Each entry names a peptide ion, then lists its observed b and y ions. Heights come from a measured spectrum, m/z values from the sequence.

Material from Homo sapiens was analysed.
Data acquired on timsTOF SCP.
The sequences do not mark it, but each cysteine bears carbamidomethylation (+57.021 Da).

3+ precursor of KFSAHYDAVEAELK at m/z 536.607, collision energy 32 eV
<peaks>
[260.197]=3506 y(2)+
[286.153]=6016 b(5)++
[363.203]=4365 b(3)+
[389.239]=3264 y(3)+
[425.198]=6118 b(7)++
[434.240]=4294 b(4)+
[460.277]=3506 y(4)+
[460.717]=10000 b(8)++
[510.251]=378 b(9)++
[571.299]=2578 b(5)+
[574.772]=3093 b(10)++
[587.791]=4880 y(10)++
[589.319]=4089 y(5)+
[610.291]=4570 b(11)++
[623.309]=2715 y(11)++
[666.825]=1924 y(12)++
[688.388]=1168 y(6)+
[734.362]=2646 b(6)+
[740.359]=5806 y(13)++
[759.425]=4846 y(7)+
[849.389]=1890 b(7)+
[874.452]=2510 y(8)+
[920.426]=2715 b(8)+
[1019.495]=2510 b(9)+
[1037.515]=1615 y(9)+
[1219.574]=619 b(11)+
</peaks>

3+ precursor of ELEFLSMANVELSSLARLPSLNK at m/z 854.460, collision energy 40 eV
<peaks>
[243.134]=6968 b(2)+
[261.156]=3420 y(2)+
[372.177]=6450 b(3)+
[519.245]=7485 b(4)+
[558.325]=5420 y(5)+
[593.351]=6064 y(11)++
[632.329]=7354 b(5)+
[671.409]=2129 y(6)+
[714.414]=6646 y(13)++
[719.361]=3743 b(6)+
[763.949]=6128 y(14)++
[820.970]=9873 y(15)++
[856.489]=2323 y(16)++
[921.439]=2644 b(8)+
[922.009]=4709 y(17)++
[965.525]=10000 y(18)++
[1011.631]=3484 y(9)+
[1022.067]=5615 y(19)++
[1095.601]=4194 y(20)++
[1098.663]=6128 y(10)+
[1134.550]=3291 b(10)+
[1151.112]=6001 b(21)++
[1160.122]=5288 y(21)++
[1185.695]=2581 y(11)+
[1298.779]=2773 y(12)+
</peaks>

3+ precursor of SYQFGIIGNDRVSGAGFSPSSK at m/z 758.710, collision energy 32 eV
<peaks>
[251.103]=2350 b(2)+
[379.161]=4333 b(3)+
[418.230]=2976 y(4)+
[512.259]=2847 y(11)++
[526.230]=3550 b(4)+
[583.251]=2089 b(5)+
[590.309]=2297 y(12)++
[696.335]=1880 b(6)+
[704.844]=2559 y(14)++
[709.352]=1227 y(7)+
[733.355]=10000 y(15)++
[780.389]=1646 y(8)+
[789.897]=3264 y(16)++
[809.419]=809 b(7)+
[837.410]=2715 y(9)+
[846.439]=2375 y(17)++
[874.950]=7339 y(18)++
[924.442]=1071 y(10)+
[948.484]=2324 y(19)++
[1012.513]=2375 y(20)++
[1064.508]=1097 b(21)++
</peaks>

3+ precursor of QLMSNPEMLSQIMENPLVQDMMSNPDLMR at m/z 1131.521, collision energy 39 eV
<peaks>
[306.159]=6816 y(2)+
[574.265]=6445 b(5)+
[631.323]=10000 y(5)+
[745.366]=6890 y(6)+
[832.398]=3777 y(7)+
[1259.576]=2964 b(11)+
</peaks>

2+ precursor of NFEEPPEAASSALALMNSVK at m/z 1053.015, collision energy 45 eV
<peaks>
[262.119]=6562 b(2)+
[333.213]=8779 y(3)+
[391.161]=8242 b(3)+
[447.256]=4504 y(4)+
[520.204]=5498 b(4)+
[617.257]=8169 b(5)+
[843.352]=6562 b(7)+
[875.502]=10000 y(8)+
[914.389]=6562 b(8)+
[1159.490]=6338 b(11)+
[1488.773]=4656 y(15)+
</peaks>

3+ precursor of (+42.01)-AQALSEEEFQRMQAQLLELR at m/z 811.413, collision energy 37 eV
<peaks>
[313.151]=9146 b(3)+
[426.235]=7266 b(4)+
[530.330]=7007 y(4)+
[629.358]=10000 y(10)++
[766.922]=5898 y(12)++
[771.352]=2136 b(7)+
[842.509]=5728 y(7)+
[895.965]=4956 y(14)++
[900.395]=6753 b(8)+
[960.486]=5728 y(15)++
[1004.002]=6240 y(16)++
[1060.544]=9058 y(17)++
[1096.062]=8545 y(18)++
</peaks>

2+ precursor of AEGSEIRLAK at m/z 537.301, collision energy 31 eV
<peaks>
[331.234]=3750 y(3)+
[487.335]=7979 y(4)+
[600.419]=4470 y(5)+
[729.462]=3413 y(6)+
[743.368]=2068 b(7)+
[816.494]=4375 y(7)+
[856.452]=3989 b(8)+
[873.515]=10000 y(8)+
[927.489]=3557 b(9)+
[1002.558]=3750 y(9)+
</peaks>

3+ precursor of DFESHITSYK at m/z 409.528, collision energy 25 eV
<peaks>
[263.103]=4634 b(2)+
[310.176]=6421 y(2)+
[374.703]=9756 y(6)++
[397.208]=6504 y(3)+
[418.219]=2603 y(7)++
[482.740]=6909 y(8)++
[498.256]=10000 y(4)+
[611.340]=5854 y(5)+
[748.399]=5610 y(6)+
[835.431]=2847 y(7)+
</peaks>

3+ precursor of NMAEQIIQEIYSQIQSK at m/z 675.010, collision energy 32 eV
<peaks>
[234.145]=1553 y(2)+
[246.091]=1035 b(2)+
[317.128]=1594 b(3)+
[345.693]=1740 y(6)++
[362.203]=3591 y(3)+
[427.224]=1263 y(7)++
[446.170]=901 b(4)+
[475.287]=2744 y(4)+
[483.766]=1211 y(8)++
[548.288]=1490 y(9)++
[574.229]=4233 b(5)+
[603.346]=1957 y(5)+
[612.317]=2610 y(10)++
[668.859]=891 y(11)++
[687.313]=10000 b(6)+
[690.378]=9141 y(6)+
[725.401]=486 y(12)++
[789.430]=891 y(13)++
[800.397]=5581 b(7)+
[853.441]=683 y(7)+
[889.470]=1646 y(15)++
[928.456]=1025 b(8)+
[966.525]=341 y(8)+
[1057.498]=2278 b(9)+
[1095.568]=1460 y(9)+
[1170.582]=93 b(10)+
[1223.627]=714 y(10)+
[1333.646]=559 b(11)+
[1336.711]=662 y(11)+
</peaks>

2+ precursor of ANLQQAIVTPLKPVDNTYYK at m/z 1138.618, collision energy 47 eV
<peaks>
[555.289]=5054 b(5)+
[626.326]=989 b(6)+
[688.330]=5713 y(5)+
[739.410]=3516 b(7)+
[838.478]=9009 b(8)+
[902.425]=10000 y(7)+
[999.478]=6704 y(8)+
</peaks>

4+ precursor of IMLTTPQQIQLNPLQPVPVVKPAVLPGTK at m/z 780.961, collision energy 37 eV
<peaks>
[358.216]=6211 b(3)+
[402.235]=6143 y(4)+
[459.264]=7451 b(4)+
[515.319]=5947 y(5)+
[560.311]=7646 b(5)+
[603.384]=8823 y(12)++
[657.364]=4380 b(6)+
[701.445]=7061 y(14)++
[765.474]=10000 y(15)++
[782.477]=7842 y(8)+
[870.543]=4968 y(17)++
[913.481]=4771 b(8)+
[927.564]=7646 y(18)++
[984.106]=7974 y(19)++
[1026.565]=5361 b(9)+
[1154.624]=3137 b(10)+
[1281.263]=588 y(24)++
</peaks>

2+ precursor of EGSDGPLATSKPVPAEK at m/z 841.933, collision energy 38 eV
<peaks>
[389.130]=9805 b(4)+
[444.245]=9116 y(4)+
[446.152]=10000 b(5)+
[640.366]=4607 y(6)+
[656.289]=7354 b(7)+
[727.326]=9312 b(8)+
[768.461]=6665 y(7)+
[828.373]=8237 b(9)+
[855.493]=6274 y(8)+
[956.541]=5884 y(9)+
[1043.500]=1765 b(11)+
[1294.737]=8921 y(13)+
</peaks>

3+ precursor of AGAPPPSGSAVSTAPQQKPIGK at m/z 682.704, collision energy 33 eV
<peaks>
[394.208]=5225 b(5)+
[414.271]=4775 y(4)+
[448.272]=7759 y(8)++
[542.366]=6719 y(5)+
[662.883]=5522 y(13)++
[793.384]=7017 b(10)+
[826.952]=10000 y(17)++
[875.478]=6865 y(18)++
[895.536]=6343 y(8)+
[924.005]=8955 y(19)++
[959.523]=6196 y(20)++
</peaks>